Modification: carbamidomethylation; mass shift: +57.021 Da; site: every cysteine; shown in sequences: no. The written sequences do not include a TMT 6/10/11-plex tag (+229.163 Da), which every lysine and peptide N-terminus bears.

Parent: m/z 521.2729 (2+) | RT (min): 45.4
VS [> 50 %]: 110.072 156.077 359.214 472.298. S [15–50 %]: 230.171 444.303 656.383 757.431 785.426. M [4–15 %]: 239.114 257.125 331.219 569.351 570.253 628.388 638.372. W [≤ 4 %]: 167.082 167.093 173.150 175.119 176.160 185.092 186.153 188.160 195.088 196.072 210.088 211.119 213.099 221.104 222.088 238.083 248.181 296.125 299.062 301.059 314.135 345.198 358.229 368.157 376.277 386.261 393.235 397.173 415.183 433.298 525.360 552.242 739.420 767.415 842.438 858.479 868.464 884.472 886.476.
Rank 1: EIPSETH
Conf.: high, 99%
Modifications: only the fixed ones | Calculated mass: 1040.5341 Da | Matched intensity: 91% | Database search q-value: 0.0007 | Peptide ends: one end was not made by the enzyme | Order taken from the database: none
What each peak is:
mz,ion
156.077,y1
257.125,y2
570.253,y5
359.214,b1
472.298,b2
569.351,b3
656.383,b4
785.426,b5
886.476,b6
239.114,y2-H2O
368.157,y3-H2O
552.242,y5-H2O
638.372,b4-H2O
767.415,b5-H2O
868.464,b6-H2O
331.219,a1
444.303,a2
628.388,a4
757.431,a5
858.479,a6
167.082,internal-PS-H2O
185.092,internal-PS
296.125,internal-PSE-H2O
314.135,internal-PSE
415.183,internal-PSET
110.072,immonium H
230.171,tag ion

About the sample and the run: The biological source of the sample is Saccharomyces cerevisiae. Conditions of this sample: strain: BY4743 (diploid); material: isolated nuclei. Digestion was done with trypsin. The instrument in this experiment was Q Exactive.